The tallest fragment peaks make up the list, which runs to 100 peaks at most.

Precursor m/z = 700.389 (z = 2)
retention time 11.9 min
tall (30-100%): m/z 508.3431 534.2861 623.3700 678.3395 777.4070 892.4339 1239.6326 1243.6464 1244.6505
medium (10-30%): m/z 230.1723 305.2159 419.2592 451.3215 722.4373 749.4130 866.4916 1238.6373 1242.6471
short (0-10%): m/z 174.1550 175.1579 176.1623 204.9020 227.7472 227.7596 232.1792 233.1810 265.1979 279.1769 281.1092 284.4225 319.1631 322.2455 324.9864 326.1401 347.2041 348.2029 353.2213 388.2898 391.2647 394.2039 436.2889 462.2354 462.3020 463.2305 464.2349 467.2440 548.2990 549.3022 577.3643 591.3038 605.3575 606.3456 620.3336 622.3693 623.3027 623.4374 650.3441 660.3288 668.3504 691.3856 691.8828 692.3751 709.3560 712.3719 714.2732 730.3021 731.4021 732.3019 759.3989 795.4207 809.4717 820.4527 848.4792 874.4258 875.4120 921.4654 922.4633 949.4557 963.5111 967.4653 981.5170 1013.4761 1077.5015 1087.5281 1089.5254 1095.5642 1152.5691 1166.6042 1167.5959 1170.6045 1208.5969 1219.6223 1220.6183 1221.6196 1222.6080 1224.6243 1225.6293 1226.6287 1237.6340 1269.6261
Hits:
#1 [+304.2071]-NDGSVDGK[+304.2071] (prob. 75%)
Precursor neutral mass: 1398.763 Da
Ions assigned:
- 305.2159: whole tag
- 391.2647: a1
- 419.2592: b1
- 451.3215: y1
- 508.3431: y2
- 534.2861: b2
- 591.3038: b3
- 605.3575: y3-H2O
- 606.3456: y3-NH3
- 623.3700: y3
- 650.3441: a4
- 660.3288: b4-H2O
- 678.3395: b4
- 691.3856: precursor-H2O(2+)
- 691.8828: precursor-H2O(2+) M+1
- 722.4373: y4
- 749.4130: a5
- 759.3989: b5-H2O
- 777.4070: b5
- 809.4717: y5
- 848.4792: y6-H2O
- 866.4916: y6
- 874.4258: b6-H2O
- 875.4120: b6-NH3
- 892.4339: b6
- 921.4654: a7
- 922.4633: a7 M+1
- 949.4557: b7
- 963.5111: y7-H2O
- 981.5170: y7

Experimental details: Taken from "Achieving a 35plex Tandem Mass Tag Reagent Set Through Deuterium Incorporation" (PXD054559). Origin (species): Homo sapiens. Conditions of this sample: material: cells. The protein sample was treated with trypsin for digestion. The data were collected using HCD fragmentation.